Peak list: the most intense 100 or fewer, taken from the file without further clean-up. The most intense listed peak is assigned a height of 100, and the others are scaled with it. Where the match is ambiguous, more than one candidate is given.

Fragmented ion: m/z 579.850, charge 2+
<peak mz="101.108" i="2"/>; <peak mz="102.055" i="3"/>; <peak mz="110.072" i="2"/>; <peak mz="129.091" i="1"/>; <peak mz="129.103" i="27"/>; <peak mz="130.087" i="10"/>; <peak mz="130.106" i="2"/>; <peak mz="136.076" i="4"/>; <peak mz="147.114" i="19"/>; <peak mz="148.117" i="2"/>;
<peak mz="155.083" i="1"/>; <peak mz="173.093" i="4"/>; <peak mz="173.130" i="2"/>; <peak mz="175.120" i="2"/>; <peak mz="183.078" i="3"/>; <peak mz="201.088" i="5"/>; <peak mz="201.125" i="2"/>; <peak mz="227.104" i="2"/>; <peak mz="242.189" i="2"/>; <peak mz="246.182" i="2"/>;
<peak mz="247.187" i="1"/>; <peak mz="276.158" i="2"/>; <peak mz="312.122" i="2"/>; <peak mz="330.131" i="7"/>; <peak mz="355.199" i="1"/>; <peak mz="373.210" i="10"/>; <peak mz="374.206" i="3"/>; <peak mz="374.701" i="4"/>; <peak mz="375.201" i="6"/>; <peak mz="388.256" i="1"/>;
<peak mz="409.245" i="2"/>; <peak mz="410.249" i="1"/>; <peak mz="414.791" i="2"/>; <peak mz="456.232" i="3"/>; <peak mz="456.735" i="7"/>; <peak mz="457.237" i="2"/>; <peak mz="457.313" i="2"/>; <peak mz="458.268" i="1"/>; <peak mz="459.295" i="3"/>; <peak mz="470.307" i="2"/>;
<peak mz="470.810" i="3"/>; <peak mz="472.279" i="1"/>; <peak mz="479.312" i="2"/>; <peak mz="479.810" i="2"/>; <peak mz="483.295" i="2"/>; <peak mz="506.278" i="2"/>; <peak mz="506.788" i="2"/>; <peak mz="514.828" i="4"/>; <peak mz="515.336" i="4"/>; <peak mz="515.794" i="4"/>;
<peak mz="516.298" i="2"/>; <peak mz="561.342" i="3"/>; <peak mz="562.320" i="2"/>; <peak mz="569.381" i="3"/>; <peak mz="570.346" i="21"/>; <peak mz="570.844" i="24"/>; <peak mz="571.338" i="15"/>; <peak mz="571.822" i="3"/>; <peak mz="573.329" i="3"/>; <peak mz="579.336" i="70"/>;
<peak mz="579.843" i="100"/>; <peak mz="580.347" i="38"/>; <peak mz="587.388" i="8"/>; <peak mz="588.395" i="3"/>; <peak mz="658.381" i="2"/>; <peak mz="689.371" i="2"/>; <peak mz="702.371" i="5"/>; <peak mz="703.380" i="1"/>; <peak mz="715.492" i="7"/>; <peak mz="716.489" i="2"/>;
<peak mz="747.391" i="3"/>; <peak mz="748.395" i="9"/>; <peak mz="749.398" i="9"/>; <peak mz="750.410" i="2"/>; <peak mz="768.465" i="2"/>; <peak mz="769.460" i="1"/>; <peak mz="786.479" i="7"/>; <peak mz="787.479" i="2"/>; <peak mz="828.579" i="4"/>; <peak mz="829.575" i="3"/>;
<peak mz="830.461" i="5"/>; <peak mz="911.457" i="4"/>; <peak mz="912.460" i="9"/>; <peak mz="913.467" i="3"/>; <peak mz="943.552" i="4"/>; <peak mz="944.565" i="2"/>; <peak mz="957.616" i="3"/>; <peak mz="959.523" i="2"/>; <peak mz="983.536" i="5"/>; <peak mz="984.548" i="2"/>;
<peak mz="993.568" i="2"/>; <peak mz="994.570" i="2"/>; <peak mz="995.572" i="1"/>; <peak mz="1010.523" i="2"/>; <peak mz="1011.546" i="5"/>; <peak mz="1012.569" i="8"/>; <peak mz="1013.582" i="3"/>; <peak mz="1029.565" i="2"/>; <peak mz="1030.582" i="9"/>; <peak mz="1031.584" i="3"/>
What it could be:
  KSLKESLPEK, highly likely
PTMs: none
Elemental formula: C51H91N13O17
Backbone bonds with an ion: 8 of 9
Peak annotations: {"147.114": "y1", "276.158": "y2", "373.210": "y3", "573.329": "y5", "702.371": "y6", "830.461": "y7", "943.552": "y8", "472.279": "y8++", "1030.582": "y9", "515.794": "y9++", "457.313": "b4", "786.479": "b7", "1012.569": "b9", "506.788": "b9++", "129.103": "y1-H2O", "130.087": "y1-NH3", "355.199": "y3-H2O", "768.465": "b7-H2O", "101.108": "a1", "570.844": "precursor-H2O++", "571.338": "precursor-NH3++", "579.843": "precursor++", "102.055": "immonium E", "130.106": "y1-H2O iso1", "148.117": "y1 iso1", "516.298": "y9++ iso1", "580.347": "precursor++ iso1", "703.380": "y6 iso1", "787.479": "b7 iso1", "1013.582": "b9 iso1", "1031.584": "y9 iso1"}

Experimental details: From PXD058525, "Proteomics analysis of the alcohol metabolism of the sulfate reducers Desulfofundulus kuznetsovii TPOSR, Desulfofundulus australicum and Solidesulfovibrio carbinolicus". Sample conditions: material: cells; genotype: wild type; treatment: electron donor: ethanol; dose: 20 mM; medium: sulfate basal medium with cobalt and vitamin B12; time: mid-exponential phase. Peptides were generated by digestion with trypsin. For these measurements the instrument was Orbitrap Exploris 480 and fragmentation was done by HCD.